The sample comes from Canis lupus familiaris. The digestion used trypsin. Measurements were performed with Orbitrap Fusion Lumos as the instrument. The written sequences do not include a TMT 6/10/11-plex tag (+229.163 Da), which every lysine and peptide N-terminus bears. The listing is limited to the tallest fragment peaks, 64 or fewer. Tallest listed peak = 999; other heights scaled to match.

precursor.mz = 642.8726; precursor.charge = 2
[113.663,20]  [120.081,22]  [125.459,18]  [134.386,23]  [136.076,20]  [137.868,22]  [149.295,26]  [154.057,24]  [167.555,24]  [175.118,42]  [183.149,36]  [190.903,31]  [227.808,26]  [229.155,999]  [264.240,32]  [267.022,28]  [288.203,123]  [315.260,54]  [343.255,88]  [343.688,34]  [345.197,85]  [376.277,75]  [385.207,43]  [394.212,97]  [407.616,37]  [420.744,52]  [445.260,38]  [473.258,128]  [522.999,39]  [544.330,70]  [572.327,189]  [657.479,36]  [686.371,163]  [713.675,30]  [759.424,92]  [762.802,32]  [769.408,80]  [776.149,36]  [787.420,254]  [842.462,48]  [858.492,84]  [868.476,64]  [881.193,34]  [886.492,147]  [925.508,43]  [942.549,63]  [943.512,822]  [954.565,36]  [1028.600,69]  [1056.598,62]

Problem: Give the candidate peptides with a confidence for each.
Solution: DQVNTVGIPI
ID confidence: confident

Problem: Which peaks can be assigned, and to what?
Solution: 229.16 y2+, 943.51 b7+, 787.42 b5+, 572.33 b3+, 686.37 b4+, 886.49 b6+, 473.26 b2+, 759.42 a5+, 345.20 b1+, 858.49 a6+, 769.41 b5-H2O+, 544.33 a3+, 1028.60 a8+, 868.48 b6-H2O+, 1056.60 b8+, 925.51 b7-H2O+, 445.26 a2+

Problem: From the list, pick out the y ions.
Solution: y2.